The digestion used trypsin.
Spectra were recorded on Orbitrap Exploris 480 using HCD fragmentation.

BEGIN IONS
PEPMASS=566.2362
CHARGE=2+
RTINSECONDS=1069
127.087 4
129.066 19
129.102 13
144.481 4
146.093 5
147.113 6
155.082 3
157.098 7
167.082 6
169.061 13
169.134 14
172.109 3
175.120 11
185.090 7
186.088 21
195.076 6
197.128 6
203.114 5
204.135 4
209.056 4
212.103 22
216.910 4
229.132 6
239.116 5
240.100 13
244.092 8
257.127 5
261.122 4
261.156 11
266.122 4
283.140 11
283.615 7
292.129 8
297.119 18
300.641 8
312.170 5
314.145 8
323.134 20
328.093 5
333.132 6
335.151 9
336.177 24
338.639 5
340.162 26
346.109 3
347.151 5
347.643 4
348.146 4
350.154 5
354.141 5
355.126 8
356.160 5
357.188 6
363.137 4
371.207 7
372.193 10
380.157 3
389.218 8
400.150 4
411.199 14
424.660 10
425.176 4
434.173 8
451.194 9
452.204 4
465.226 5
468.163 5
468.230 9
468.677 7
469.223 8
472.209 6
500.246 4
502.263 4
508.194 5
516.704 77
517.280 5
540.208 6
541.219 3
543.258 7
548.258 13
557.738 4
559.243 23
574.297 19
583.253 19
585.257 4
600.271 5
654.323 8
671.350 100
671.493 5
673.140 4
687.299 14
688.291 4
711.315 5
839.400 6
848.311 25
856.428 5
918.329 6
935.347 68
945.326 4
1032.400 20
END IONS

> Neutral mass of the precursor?
Neutral mass: 1130.458 Da; formula: (m/z − 1.00728) × 2.

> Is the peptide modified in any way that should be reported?
Yes. Reportable: carbamidomethylation on C4, deamidation on Q5 and carbamidomethylation on C8.

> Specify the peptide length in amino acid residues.
The peptide has 9 residues.

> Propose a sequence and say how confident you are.
VPSC(cam)Q(deam)SHC(cam)R - 99%

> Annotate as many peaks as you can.
175.120 = y1, 335.151 = y2, 472.209 = y3, 559.243 = y4, 688.291 = y5, 848.311 = y6, 424.660 = y6(2+), 935.347 = y7, 1032.400 = y8, 516.704 = y8(2+), 197.128 = b2, 918.329 = y7-NH3, 508.194 = y8-NH3(2+), 169.134 = a2, 354.141 = internal-Q(deam)SH

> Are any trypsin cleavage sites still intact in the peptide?
Zero missed sites.

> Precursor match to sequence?
The calculated m/z comes out at 566.2371, for an error of -1.6 ppm.

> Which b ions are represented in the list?
b2.